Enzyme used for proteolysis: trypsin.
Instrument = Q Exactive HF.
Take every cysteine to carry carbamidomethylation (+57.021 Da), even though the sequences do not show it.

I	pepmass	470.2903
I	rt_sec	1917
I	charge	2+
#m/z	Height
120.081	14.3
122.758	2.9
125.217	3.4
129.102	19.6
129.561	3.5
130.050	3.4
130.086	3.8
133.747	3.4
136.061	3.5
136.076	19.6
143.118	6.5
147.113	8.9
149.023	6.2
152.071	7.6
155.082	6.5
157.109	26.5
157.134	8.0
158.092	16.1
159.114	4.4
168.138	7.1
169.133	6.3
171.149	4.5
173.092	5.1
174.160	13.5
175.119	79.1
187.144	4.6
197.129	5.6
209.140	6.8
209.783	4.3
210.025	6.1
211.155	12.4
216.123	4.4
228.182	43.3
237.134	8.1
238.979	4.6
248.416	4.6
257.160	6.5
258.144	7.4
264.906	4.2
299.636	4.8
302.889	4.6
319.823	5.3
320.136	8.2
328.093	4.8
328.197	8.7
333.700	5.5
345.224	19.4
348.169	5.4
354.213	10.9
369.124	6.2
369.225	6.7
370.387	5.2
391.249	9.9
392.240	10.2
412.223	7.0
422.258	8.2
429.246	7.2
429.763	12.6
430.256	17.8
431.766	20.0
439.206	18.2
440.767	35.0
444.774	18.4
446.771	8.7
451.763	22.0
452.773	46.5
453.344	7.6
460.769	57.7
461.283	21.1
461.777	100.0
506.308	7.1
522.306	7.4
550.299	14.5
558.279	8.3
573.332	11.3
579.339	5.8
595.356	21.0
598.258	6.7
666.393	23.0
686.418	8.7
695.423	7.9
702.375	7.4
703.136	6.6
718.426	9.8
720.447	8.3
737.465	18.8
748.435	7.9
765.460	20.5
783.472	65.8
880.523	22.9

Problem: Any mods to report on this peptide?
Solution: None.

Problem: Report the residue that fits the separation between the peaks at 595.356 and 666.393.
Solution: A gap of 71.037 fits alanine (A), residue mass 71.037.

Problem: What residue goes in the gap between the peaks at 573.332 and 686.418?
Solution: The match is leucine or isoleucine (L/I): gap 113.086, residue mass 113.084.

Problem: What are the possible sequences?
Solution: RPLVEAVR (confident)

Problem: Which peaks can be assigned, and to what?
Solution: y1-H2O+ 157.109, y1-NH3+ 158.092, y1+ 175.119, b2-NH3+ 237.134, y2-NH3+ 257.160, y3-NH3+ 328.197, b6++ 333.700, y3+ 345.224, y7++ 392.240, prec-H2O++ 461.283, prec-NH3++ 461.777, y5+ 573.332, b5+ 595.356, b6+ 666.393, y6+ 686.418, a7+ 737.465, b7-NH3+ 748.435, b7+ 765.460, y7+ 783.472

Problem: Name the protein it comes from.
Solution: ATP-dependent 6-phosphofructokinase subunit beta (PFK2, O94200), residues 515 to 522 (not unique: other genes encoding it, 1).

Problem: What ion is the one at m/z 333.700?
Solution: The m/z 333.700 peak is b6++, meaning the first 6 residues (RPLVEA), charge 2+.

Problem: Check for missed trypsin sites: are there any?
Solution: No missed cleavages.

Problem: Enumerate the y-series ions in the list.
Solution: y1, y3, y5, y6 and y7.